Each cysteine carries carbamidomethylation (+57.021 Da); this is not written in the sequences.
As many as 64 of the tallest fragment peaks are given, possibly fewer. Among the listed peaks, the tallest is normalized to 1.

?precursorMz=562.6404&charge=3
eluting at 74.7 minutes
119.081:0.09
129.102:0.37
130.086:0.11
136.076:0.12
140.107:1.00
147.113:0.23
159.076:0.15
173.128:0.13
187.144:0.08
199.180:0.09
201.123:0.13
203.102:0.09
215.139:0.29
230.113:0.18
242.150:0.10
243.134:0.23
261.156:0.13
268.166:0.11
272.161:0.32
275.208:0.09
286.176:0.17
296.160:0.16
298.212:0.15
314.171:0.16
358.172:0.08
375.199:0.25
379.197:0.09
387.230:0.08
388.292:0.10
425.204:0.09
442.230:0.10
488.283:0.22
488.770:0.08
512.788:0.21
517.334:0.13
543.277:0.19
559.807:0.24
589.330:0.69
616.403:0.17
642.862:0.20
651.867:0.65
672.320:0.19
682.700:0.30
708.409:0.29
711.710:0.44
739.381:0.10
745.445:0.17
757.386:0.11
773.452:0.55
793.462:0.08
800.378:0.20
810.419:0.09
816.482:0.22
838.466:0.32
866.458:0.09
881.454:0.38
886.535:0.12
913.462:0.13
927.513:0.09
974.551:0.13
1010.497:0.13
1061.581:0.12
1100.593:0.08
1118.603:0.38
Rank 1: TQEK[+56.0262]EQIK[+56.0262]TLNNK
Probability correct: 85%
Could also be: another sequence or form, probability 15%
Mods: propionylation on K4 and propionylation on K8
Calculated monoisotopic mass: 1684.8996 Da
Error: -0.1 ppm
Bond coverage: 10 of 12
From protein: Keratin, type II cytoskeletal 8 (KRT8, P05787)
Position in protein: 89-101
Taxon: Homo sapiens
Peak annotations: 129.102 = y1-H2O; 130.086 = y1-NH3; 147.113 = y1; 230.113 = b2; 261.156 = y2; 358.172 = y3-NH3; 375.199 = y3; 387.230 = y6²⁺; 442.230 = internal QEK[+56.0262]; 488.283 = y4; 543.277 = b4; 589.330 = y5; 672.320 = b5; 773.452 = y6; 800.378 = b6; 886.535 = y7; 913.462 = b7

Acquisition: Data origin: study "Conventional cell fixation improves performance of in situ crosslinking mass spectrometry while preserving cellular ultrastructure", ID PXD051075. Species in the dataset: Escherichia coli and Homo sapiens. Conditions of this sample: strain: A549; material: cells; treatment: no fixation; dose: 1 mM labeling reagent; time: 30 min labeling; medium: Ham's F-12K with 10% FBS. Protein cleavage by trypsin. The spectra come from Orbitrap Eclipse, and fragmentation was by HCD.